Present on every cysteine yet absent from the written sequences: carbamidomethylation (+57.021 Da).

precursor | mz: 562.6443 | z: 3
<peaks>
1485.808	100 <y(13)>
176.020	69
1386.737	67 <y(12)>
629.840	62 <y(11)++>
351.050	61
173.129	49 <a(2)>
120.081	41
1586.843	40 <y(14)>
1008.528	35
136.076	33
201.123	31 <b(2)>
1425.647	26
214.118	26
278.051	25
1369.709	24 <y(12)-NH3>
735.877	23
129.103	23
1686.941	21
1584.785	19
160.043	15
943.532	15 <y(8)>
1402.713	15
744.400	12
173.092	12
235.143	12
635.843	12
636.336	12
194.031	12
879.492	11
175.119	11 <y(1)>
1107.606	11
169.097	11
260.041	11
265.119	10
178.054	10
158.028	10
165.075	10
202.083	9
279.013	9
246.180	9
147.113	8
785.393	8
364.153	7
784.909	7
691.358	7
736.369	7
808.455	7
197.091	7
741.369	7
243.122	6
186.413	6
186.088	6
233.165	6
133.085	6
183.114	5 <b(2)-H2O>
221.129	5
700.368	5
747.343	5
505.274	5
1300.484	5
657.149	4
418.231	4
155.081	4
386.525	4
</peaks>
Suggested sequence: VTVQSLDVVRVDAER, probable, 90%
Theoretical neutral mass: 1684.9108 Da
Precursor error: +0.2 ppm
Explained intensity: 35%
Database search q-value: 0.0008
Residues the ladder does not order: S5-D7, V8-E14

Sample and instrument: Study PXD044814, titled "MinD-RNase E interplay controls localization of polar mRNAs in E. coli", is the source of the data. The sample was obtained from Escherichia coli. The sample: strain: chi1488 (minicell-producing); material: minicells (cell poles); extract: anti-GFP pull-down of MS2-GFP-bound RNA, on-bead tryptic digest. Digestion was done with trypsin. These spectra were measured on Q Exactive Plus. The software merged each recognised isotope cluster into one peak at charge 1.